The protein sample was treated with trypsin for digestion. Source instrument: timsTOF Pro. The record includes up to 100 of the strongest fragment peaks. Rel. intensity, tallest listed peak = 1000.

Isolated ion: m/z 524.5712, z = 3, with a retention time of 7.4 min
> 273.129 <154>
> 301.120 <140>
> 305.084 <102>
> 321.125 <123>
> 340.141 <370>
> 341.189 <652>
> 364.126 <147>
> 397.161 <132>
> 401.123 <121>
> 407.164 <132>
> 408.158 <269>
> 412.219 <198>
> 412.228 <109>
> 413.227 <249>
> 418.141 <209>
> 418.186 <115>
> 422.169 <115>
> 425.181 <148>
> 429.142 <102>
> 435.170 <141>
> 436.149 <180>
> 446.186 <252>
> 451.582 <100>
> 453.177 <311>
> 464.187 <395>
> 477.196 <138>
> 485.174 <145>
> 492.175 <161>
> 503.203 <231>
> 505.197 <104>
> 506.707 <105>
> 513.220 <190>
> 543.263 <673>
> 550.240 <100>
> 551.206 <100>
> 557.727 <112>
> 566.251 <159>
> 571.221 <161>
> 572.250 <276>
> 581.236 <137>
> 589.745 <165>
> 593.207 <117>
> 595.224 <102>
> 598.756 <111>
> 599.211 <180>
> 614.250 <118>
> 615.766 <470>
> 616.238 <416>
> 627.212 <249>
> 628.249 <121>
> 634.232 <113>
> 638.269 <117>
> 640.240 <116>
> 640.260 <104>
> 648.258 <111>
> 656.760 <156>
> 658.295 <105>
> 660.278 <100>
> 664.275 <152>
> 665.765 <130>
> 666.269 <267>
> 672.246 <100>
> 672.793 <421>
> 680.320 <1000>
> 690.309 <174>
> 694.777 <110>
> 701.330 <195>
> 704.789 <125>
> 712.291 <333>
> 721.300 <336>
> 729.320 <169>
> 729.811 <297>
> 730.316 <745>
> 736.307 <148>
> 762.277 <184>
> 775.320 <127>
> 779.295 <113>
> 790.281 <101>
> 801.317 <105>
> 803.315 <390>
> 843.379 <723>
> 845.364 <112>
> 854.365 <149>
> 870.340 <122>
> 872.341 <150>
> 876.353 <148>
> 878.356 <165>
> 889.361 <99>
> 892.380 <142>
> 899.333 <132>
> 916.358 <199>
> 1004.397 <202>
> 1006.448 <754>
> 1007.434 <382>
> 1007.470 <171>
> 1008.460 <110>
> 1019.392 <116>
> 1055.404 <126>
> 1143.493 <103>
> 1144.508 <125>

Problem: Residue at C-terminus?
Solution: K (lysine).

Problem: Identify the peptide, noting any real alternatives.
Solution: LNNSHYYHMAHGK, probability 99%

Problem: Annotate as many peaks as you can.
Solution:
340.141,int. HMA
341.189,y3
397.161,int. MAHG
412.228,y4
453.177,int. NNSH
464.187,int. HYY
477.196,int. HMAH
503.203,int. YHMA
506.707,b8-NH3++
543.263,y5
566.251,b5
572.250,y9++
595.224,int. YYHM
615.766,y10++
664.275,y11-NH3++
672.793,y11++
680.320,y6
701.330,a6
704.789,b12-NH3++
712.291,b6-NH3
721.300,y12-NH3++
729.320,b6
729.811,y12++
843.379,y7
892.380,b7
1006.448,y8
1143.493,y9

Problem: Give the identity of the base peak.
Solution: The signal at m/z 680.320 is annotated y6: the last 6 residues (HMAHGK), charge 1+.

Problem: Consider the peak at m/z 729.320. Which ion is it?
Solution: The peak at m/z 729.320 belongs to b6, i.e. the first 6 residues (LNNSHY), charge 1+.